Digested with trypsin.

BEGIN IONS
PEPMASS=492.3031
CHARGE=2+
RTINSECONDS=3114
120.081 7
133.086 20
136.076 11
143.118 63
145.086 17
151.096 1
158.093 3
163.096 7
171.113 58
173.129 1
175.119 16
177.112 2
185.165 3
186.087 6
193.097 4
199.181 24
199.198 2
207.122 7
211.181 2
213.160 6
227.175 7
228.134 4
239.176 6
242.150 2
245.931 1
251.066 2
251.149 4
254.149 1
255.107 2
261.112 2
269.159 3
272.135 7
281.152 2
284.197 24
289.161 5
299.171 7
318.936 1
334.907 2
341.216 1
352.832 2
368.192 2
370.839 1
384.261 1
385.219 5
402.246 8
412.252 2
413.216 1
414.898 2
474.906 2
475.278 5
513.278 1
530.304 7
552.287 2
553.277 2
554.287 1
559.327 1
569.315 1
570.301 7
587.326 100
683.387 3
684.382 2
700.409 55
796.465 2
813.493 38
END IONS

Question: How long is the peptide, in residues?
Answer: A total of 9 residues.

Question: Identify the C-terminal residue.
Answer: Arginine, i.e. R.

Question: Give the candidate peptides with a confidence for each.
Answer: AVLLGQLNR
Estimated probability: 0.99

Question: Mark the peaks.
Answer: a(2) (143.118), y(1)-NH3 (158.093), b(2) (171.113), y(1) (175.119), internal-VL-CO (185.165), internal-GQ (186.087), internal-LL-CO (199.181), internal-VL (213.160), internal-LL (227.175), internal-LN (228.134), internal-QL (242.150), y(2)-NH3 (272.135), b(3) (284.197), y(2) (289.161), internal-LGQ (299.171), y(3)-NH3 (385.219), y(3) (402.246), internal-LLGQ (412.252), internal-GQLN (413.216), y(4)-NH3 (513.278), y(4) (530.304), y(5)-NH3 (570.301), y(5) (587.326), y(6)-NH3 (683.387), y(6) (700.409), y(7)-NH3 (796.465), y(7) (813.493)

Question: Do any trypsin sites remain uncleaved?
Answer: None were missed.

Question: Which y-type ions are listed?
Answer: y1, y2, y3, y4, y5, y6 and y7.

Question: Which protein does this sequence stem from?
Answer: CNH domain-containing protein (PTSG_01557, F2U0P7, Salpingoeca rosetta), residues 700 to 708.

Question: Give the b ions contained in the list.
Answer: b2 and b3.